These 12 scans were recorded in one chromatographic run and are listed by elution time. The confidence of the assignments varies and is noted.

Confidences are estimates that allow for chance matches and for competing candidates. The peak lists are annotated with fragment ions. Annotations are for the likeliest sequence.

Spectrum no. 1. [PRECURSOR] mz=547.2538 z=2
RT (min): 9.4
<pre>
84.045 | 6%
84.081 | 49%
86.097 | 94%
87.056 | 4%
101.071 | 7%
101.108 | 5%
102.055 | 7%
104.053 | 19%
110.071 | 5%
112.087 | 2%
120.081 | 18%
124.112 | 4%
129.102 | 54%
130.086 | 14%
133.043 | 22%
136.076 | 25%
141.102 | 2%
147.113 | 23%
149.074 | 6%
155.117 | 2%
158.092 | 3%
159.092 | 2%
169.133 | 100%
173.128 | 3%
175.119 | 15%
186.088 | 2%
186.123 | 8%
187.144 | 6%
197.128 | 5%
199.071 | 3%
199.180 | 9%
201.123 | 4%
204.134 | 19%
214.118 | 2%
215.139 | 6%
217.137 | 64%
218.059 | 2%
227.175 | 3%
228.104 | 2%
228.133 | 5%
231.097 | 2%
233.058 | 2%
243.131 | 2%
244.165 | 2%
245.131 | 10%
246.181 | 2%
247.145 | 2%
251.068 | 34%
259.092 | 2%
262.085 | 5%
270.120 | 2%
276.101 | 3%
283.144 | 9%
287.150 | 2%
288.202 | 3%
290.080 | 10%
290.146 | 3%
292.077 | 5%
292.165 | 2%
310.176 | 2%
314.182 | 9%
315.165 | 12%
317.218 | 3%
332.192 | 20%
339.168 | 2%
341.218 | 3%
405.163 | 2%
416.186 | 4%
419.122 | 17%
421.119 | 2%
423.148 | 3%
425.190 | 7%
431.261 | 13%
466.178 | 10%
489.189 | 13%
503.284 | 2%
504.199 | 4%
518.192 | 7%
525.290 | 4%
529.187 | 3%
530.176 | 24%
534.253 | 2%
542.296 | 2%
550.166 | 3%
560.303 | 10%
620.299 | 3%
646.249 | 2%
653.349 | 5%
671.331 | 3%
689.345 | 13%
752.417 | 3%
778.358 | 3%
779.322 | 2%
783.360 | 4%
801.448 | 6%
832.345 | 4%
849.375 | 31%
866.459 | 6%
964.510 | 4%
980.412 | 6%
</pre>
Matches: unassigned

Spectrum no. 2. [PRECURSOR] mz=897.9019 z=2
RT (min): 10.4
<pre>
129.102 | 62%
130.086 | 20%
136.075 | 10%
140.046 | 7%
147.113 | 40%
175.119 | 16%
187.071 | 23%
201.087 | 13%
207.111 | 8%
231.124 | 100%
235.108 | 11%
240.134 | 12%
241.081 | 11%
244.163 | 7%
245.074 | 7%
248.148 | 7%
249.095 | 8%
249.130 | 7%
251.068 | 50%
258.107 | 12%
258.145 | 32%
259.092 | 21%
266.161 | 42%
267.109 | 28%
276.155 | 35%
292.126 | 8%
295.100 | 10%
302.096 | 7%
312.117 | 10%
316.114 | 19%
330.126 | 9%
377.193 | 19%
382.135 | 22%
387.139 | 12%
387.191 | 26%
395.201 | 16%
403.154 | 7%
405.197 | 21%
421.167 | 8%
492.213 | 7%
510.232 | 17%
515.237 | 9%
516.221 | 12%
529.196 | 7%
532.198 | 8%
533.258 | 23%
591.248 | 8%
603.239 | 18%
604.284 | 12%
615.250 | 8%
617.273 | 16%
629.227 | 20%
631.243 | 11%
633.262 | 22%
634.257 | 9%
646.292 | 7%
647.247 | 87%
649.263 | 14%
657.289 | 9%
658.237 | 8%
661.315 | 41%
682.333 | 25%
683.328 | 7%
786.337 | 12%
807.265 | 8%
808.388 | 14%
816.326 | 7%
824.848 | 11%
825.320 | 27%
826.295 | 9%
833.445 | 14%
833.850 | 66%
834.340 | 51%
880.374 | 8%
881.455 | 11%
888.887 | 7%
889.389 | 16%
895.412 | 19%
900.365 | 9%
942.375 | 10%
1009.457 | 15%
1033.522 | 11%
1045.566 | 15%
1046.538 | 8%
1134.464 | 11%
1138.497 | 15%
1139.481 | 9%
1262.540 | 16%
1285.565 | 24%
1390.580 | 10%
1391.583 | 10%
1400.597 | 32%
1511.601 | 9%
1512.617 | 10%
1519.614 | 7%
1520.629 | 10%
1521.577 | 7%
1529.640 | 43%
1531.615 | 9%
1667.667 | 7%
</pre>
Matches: unknown

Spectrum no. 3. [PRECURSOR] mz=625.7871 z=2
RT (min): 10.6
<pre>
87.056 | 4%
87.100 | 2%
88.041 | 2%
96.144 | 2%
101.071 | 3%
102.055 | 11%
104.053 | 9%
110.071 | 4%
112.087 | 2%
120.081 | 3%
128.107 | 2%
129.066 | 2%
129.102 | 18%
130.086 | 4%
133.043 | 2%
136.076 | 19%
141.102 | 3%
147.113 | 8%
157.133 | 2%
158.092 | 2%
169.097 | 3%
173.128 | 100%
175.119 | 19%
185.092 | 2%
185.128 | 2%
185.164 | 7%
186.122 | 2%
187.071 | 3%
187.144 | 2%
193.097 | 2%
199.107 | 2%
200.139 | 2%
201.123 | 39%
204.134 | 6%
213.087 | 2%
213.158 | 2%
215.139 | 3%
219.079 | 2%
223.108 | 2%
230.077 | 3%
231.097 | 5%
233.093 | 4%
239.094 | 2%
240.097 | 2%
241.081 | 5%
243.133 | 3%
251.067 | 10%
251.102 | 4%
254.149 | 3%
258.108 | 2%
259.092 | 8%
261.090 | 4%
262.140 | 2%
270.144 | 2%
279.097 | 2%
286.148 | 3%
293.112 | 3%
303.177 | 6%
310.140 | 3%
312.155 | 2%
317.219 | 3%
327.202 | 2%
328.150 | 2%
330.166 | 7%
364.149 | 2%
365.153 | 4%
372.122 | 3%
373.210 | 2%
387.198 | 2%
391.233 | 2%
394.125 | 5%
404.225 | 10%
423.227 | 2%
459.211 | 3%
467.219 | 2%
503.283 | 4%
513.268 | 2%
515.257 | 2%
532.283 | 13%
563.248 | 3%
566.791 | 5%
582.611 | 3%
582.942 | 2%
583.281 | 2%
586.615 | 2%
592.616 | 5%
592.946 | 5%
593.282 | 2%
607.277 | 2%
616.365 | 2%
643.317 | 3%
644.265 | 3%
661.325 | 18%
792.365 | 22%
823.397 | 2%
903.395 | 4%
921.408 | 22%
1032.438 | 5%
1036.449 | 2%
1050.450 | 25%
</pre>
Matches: unidentified

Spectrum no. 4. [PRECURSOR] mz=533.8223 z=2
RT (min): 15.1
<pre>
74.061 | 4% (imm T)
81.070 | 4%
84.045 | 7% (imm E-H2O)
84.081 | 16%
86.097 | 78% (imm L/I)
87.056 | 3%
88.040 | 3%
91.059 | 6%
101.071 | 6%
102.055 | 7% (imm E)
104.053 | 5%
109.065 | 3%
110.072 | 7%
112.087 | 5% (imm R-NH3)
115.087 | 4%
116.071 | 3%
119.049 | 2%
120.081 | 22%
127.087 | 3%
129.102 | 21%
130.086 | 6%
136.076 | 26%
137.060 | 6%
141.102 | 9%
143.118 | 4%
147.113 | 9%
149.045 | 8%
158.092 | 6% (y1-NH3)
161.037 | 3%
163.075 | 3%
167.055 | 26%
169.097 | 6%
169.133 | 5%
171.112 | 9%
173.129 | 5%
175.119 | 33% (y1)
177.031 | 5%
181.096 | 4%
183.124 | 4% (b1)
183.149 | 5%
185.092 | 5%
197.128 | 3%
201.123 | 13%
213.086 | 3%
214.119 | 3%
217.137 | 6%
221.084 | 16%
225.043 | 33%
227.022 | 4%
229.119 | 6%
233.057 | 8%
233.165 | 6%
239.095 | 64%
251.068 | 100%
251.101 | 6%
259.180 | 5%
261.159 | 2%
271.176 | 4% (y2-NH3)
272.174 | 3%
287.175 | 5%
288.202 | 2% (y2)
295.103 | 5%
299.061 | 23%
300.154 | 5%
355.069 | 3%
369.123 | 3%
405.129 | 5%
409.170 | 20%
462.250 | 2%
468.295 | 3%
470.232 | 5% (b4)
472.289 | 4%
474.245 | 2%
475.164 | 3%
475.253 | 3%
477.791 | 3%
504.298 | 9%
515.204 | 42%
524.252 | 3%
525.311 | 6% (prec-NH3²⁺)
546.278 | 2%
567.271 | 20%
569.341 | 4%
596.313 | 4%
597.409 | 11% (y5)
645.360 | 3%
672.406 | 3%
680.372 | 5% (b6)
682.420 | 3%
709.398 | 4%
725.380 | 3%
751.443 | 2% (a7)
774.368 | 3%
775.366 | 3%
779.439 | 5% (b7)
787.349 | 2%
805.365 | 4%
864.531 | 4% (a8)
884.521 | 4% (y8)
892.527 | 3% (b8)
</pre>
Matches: {"[Delta:H(2)C(2)]-RGTEPLVLR": 0.35, "anything else": 0.65}

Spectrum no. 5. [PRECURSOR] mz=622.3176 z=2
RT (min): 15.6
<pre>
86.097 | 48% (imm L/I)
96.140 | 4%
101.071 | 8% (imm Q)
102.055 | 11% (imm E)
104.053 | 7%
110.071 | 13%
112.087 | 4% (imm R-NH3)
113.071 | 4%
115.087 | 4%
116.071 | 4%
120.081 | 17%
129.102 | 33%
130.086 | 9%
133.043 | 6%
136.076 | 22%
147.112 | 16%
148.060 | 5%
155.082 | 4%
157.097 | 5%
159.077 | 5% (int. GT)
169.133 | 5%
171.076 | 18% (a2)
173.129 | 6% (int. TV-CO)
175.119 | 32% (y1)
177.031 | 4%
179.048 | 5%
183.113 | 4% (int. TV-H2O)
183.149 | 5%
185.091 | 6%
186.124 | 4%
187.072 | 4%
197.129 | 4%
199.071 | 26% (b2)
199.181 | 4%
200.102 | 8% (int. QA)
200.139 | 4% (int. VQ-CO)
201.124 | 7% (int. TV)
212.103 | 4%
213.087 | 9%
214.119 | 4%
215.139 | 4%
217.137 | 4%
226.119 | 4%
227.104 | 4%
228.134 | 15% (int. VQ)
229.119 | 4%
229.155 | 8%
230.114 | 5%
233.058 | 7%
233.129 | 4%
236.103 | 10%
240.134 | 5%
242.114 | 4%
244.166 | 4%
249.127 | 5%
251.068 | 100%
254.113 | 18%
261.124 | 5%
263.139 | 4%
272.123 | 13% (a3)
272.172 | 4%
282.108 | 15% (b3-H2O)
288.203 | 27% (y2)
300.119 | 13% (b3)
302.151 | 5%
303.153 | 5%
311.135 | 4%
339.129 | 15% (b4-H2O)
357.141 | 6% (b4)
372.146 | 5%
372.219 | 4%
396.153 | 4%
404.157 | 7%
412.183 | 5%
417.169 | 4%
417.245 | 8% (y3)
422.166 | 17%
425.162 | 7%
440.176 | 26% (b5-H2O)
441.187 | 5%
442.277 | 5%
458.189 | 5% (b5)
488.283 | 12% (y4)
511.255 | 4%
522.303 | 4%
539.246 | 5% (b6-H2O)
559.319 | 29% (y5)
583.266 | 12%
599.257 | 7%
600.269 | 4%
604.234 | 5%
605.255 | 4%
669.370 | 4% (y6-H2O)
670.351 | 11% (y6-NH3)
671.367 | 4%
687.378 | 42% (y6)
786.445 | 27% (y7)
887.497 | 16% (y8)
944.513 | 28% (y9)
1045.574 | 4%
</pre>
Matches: {"[Delta:H(2)C(2)]-DGTGTVQAAELR": 0.85, "anything else": 0.15}
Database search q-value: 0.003

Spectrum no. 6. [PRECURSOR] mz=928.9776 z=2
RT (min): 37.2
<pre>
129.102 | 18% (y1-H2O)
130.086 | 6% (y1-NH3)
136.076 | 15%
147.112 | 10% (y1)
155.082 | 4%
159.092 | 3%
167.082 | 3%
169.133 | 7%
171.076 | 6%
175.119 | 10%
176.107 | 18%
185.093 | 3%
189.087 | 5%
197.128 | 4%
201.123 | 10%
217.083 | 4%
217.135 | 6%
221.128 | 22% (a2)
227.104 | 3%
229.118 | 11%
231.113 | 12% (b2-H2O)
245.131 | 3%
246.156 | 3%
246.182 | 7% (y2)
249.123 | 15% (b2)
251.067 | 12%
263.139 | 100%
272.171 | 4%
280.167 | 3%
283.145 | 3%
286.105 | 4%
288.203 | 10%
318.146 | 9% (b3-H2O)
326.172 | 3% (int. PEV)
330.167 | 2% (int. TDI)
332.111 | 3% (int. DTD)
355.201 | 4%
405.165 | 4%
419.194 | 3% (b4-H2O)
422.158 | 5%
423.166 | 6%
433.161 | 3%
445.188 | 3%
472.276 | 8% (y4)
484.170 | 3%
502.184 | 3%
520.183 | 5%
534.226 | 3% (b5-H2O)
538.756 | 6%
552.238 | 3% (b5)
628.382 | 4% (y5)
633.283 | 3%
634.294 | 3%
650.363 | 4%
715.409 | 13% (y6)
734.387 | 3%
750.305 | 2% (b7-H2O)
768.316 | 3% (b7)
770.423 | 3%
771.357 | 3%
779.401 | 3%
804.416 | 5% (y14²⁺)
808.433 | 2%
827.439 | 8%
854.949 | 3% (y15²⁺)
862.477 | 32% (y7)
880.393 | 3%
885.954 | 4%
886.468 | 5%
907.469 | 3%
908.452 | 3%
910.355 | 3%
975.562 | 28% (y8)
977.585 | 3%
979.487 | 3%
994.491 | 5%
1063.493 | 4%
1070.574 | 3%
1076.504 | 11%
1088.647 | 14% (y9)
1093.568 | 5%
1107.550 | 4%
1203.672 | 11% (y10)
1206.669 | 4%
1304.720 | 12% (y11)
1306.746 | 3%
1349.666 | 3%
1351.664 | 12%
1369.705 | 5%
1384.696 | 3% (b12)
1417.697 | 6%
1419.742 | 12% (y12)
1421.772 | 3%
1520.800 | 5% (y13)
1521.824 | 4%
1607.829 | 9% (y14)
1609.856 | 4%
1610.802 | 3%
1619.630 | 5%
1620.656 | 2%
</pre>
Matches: {"FTSTDTDIIFSRPEVK picked at isotope +1": 0.99}
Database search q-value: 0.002

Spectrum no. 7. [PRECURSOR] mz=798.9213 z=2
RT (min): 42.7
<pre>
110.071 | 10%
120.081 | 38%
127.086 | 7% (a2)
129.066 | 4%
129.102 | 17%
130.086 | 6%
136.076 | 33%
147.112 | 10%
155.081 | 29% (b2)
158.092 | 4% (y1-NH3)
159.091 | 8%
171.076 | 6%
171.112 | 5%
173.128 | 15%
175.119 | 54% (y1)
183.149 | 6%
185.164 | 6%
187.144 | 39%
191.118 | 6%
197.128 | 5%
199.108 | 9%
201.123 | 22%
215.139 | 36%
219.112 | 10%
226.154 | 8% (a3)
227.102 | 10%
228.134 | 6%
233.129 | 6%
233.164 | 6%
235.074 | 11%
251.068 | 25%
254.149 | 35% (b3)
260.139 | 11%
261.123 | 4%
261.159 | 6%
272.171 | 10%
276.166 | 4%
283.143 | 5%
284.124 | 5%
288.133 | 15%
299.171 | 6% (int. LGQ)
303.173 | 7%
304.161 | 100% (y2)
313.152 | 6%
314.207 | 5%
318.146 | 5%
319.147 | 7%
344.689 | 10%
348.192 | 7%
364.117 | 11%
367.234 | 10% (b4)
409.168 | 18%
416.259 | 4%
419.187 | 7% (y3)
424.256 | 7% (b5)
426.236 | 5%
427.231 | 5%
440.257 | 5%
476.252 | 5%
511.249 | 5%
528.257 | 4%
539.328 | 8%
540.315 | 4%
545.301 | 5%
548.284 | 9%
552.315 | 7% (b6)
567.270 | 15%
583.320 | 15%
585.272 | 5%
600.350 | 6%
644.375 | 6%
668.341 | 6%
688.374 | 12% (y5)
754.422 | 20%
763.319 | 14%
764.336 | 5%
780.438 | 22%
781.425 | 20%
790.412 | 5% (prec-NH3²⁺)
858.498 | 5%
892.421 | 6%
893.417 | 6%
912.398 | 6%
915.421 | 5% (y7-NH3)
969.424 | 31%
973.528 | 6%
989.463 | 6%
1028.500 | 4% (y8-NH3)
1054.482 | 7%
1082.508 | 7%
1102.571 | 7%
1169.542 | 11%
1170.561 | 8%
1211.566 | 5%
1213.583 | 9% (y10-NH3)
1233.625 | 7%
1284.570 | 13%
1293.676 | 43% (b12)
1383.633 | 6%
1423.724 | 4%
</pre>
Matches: {"[Delta:H(2)C(2)]-AGVLGQLEDLRDER": 0.90}
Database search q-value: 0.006

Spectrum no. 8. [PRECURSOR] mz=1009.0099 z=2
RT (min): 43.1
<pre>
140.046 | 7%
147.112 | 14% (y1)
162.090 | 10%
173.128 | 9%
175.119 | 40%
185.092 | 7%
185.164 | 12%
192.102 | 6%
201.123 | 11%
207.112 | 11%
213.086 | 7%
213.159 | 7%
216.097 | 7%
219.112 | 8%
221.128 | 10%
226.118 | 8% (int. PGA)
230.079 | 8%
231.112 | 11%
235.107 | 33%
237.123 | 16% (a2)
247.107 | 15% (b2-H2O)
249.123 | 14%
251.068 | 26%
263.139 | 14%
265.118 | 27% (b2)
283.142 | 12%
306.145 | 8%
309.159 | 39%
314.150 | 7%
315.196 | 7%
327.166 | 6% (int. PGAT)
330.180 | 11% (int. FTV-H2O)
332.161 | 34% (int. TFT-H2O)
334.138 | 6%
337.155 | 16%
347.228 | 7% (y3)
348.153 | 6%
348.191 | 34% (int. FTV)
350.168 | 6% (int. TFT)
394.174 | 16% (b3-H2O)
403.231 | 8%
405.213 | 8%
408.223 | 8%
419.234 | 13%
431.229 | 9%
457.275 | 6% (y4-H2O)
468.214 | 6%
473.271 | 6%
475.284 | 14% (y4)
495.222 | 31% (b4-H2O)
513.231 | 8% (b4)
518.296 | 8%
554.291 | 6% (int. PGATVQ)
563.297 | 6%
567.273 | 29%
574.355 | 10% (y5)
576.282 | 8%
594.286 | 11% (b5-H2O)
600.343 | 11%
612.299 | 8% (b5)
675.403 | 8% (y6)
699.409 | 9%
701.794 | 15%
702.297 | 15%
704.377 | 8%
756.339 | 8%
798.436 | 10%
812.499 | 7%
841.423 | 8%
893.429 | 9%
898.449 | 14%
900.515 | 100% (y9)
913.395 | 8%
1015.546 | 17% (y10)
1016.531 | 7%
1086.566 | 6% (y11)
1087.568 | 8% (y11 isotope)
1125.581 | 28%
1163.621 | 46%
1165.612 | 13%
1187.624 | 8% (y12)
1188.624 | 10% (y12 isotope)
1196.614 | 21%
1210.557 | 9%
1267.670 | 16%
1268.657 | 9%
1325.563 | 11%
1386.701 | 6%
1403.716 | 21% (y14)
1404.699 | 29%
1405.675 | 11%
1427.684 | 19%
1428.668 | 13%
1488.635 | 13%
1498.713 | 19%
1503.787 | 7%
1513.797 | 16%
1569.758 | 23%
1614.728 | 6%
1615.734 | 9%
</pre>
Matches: {"YTFTVSETADPGATVQSIK picked at isotope +2": 0.99}
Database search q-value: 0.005

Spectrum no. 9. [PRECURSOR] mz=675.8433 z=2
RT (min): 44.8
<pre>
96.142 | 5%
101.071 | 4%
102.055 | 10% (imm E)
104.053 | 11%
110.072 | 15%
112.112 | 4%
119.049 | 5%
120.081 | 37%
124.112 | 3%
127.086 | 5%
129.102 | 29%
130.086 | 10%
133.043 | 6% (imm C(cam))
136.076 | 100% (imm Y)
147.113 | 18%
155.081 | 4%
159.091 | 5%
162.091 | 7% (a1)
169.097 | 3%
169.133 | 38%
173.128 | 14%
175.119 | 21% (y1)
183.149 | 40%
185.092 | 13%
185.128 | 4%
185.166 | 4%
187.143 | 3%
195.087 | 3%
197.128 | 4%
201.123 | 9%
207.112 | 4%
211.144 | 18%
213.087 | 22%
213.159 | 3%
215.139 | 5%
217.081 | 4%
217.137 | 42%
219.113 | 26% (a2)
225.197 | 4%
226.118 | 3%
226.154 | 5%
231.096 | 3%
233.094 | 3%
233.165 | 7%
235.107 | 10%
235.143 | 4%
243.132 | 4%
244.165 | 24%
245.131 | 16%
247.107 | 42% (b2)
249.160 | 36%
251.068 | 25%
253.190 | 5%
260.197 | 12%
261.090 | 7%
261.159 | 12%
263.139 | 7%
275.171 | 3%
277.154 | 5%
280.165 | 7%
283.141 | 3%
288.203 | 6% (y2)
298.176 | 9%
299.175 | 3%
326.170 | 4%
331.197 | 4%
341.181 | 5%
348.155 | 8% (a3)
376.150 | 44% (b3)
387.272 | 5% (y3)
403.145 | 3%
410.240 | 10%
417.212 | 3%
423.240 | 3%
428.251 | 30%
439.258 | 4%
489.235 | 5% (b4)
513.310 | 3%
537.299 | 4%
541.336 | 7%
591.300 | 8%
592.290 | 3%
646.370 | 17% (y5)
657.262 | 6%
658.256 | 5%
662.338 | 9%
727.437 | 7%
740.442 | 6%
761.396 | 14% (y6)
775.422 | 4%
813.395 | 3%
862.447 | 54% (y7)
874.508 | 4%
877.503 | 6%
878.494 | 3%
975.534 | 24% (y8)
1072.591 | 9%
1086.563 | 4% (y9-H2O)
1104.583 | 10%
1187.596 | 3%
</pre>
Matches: {"[Delta:H(2)C(2)]-YGELTDC[Carbamidomethyl]VVIR": 0.80, "anything else": 0.20}

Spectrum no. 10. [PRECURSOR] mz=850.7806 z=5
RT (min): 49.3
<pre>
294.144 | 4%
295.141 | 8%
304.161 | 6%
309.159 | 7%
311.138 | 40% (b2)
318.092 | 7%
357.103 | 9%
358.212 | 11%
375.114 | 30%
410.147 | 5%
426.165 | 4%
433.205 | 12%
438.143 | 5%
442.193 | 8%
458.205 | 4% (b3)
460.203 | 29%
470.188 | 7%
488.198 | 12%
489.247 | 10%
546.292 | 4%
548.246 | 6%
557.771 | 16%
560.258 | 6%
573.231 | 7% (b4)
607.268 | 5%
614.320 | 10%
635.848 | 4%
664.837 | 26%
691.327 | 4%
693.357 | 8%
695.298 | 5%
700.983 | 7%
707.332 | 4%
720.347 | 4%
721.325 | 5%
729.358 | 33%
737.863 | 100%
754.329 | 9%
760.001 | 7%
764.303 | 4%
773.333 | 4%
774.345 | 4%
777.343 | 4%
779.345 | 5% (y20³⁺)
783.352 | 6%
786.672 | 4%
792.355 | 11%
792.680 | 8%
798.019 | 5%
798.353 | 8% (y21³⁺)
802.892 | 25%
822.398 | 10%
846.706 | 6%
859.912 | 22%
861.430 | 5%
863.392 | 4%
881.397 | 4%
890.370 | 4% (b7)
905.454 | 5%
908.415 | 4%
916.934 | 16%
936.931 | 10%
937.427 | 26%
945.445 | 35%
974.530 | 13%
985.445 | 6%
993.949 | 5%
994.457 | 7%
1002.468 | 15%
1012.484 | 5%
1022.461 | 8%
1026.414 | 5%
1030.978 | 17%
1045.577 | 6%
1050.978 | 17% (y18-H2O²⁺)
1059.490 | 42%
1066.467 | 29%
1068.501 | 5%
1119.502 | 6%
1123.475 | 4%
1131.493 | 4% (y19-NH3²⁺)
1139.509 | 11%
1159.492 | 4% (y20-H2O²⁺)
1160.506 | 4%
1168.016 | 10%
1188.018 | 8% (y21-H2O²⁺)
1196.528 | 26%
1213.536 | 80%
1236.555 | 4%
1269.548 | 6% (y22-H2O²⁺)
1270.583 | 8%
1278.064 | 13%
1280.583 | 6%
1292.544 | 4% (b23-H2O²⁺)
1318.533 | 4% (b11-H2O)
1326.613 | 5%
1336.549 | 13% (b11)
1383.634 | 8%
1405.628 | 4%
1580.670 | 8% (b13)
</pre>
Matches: {"FYFDSETGKC[Carbamidomethyl]TPFIYGGC[Carbamidomethyl]EGNGNNFETLHAC[Carbamidomethyl]RAIC[Carbamidomethyl]R picked at isotope +1": 0.45, "FYFDSETGKC[Carbamidomethyl]TPFIYGGC[Carbamidomethyl]EGN[Deamidated]GNNFETLHAC[Carbamidomethyl]RAIC[Carbamidomethyl]R": 0.10, "anything else": 0.45}
The 1 Da shift has two readings: isotope or deamidation.

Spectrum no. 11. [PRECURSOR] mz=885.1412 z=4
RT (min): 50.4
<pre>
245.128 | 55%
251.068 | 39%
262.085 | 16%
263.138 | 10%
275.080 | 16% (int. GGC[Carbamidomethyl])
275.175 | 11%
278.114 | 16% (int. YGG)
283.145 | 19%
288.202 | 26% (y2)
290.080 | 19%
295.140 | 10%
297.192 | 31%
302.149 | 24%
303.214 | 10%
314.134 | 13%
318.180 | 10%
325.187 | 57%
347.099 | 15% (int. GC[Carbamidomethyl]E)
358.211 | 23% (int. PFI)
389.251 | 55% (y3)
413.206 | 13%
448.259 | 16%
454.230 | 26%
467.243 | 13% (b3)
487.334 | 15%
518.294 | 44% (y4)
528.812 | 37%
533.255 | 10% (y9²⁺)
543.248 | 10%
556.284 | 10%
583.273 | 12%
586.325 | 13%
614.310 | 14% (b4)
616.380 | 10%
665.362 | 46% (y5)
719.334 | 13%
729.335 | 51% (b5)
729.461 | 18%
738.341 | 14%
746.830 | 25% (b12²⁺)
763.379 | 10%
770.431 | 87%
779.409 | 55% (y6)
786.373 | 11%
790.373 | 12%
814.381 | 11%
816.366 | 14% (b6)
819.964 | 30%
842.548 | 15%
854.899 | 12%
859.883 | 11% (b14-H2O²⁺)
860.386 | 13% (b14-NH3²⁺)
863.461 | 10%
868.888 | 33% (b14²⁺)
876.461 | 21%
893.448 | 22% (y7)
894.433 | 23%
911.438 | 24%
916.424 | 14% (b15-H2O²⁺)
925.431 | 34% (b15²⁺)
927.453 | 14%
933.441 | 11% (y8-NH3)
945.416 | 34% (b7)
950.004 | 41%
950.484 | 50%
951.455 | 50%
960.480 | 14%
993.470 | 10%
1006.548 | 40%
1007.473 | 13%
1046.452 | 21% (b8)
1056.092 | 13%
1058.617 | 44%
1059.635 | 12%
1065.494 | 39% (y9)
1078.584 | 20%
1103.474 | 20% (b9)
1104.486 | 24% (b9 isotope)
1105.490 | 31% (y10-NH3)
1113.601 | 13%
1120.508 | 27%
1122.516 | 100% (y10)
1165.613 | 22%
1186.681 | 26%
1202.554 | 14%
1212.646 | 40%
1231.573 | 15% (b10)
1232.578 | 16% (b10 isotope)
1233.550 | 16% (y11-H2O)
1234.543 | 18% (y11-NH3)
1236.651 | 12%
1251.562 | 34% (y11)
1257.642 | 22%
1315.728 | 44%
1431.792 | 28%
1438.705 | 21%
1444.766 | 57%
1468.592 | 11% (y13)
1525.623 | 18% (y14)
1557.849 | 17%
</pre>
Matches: {"RFYFDSETGKC[Carbamidomethyl]TPFIYGGC[Carbamidomethyl]EGN[Deamidated]GNNFETLR": 0.50, "RFYFDSETGKC[Carbamidomethyl]TPFIYGGC[Carbamidomethyl]EGNGN[Deamidated]NFETLR": 0.40}
Same sequence; the site is what is uncertain.

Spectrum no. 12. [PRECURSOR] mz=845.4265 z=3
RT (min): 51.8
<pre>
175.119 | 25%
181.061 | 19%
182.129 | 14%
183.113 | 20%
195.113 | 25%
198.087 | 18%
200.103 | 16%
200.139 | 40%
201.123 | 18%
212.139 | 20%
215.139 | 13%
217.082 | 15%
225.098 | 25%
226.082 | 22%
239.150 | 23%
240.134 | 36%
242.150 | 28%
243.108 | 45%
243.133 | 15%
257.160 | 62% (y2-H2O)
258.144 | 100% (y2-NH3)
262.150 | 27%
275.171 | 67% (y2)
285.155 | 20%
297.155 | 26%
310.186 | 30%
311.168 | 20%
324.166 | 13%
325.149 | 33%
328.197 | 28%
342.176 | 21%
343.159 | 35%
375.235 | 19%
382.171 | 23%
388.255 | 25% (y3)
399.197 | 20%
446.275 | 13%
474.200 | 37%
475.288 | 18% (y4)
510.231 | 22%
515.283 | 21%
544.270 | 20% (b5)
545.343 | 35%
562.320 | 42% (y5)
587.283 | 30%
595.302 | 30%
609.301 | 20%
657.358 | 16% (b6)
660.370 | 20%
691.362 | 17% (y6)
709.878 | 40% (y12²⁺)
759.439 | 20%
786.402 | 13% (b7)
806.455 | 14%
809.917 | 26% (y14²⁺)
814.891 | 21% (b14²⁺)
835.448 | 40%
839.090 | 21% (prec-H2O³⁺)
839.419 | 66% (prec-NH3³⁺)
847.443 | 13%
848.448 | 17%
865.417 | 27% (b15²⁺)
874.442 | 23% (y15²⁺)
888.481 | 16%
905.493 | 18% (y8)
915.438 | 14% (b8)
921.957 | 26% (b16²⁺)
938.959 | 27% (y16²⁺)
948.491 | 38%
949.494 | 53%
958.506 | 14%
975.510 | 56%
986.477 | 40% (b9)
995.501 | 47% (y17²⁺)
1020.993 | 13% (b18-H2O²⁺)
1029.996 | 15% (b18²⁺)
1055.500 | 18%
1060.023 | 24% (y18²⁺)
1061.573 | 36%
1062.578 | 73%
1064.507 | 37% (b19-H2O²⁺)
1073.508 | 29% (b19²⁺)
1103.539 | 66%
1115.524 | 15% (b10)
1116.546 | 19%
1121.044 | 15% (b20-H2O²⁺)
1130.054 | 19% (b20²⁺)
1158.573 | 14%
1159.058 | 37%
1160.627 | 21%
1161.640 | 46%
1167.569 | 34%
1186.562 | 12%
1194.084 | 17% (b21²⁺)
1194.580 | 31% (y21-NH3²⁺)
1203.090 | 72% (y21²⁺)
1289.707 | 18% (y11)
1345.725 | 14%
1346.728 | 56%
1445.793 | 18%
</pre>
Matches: {"KSQAELEEAEERVETLESSLQK picked at isotope +1": 0.99}
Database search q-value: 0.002

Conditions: The sample: organism: Heteractis magnifica; material: tentacle tissue. The digesting enzyme was trypsin. Run on Q Exactive, fragmented with HCD.